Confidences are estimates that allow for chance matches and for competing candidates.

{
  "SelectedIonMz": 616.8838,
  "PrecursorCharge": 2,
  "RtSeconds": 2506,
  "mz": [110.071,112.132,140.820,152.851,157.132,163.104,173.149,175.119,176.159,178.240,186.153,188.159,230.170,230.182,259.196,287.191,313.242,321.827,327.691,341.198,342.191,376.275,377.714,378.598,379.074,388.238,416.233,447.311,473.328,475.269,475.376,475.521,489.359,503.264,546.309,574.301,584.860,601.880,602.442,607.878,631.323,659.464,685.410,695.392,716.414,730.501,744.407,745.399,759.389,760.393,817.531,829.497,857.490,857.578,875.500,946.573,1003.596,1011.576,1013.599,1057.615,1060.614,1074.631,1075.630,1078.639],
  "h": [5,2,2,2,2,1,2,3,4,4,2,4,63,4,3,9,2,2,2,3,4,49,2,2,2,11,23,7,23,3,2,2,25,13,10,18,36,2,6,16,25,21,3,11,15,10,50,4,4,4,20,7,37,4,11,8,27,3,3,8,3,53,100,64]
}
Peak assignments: 376.275 -> y1 +K[+229.1629], 489.359 -> y2 +I, 602.442 -> y3 +L, 659.464 -> y4 +G, 730.501 -> y5 +A, 817.531 -> y6 +S, 946.573 -> y7 +E, 287.191 -> b1 +[+229.1629]-G, 416.233 -> b2 +E, 503.264 -> b3 +S, 574.301 -> b4 +A, 631.323 -> b5 +G, 744.407 -> b6 +L, 857.490 -> b7 +I, 259.196 -> a1, 388.238 -> a2, 475.269 -> a3, 546.309 -> a4, 716.414 -> a6, 829.497 -> a7, 607.878 -> prec-H2O^2+, 230.170 -> cleaved tag
Peptide call: [+229.1629]-GESAGLIK[+229.1629]
Confidence: 99%
Modifications: a TMT 6/10/11-plex tag on the N-terminus and a TMT 6/10/11-plex tag on K8; Molecular formula: C49[13C]8H99N11[15N]2O16; Matched intensity: 51%; Bonds covered: 7 of 7; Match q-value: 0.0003; Protein match: Inter-alpha-trypsin inhibitor heavy chain 4 (ITIH4, A0ABI7XZM6); Residues: 167-174; Protein's organism: Felis catus; Measured neutral mass: 1231.753 Da; Order not fixed by the main ion series: none

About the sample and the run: The sample originates from Felis catus. Sample details: material: kidney cortex. Digestion was done with trypsin. The instrument in this experiment was Orbitrap Fusion Lumos.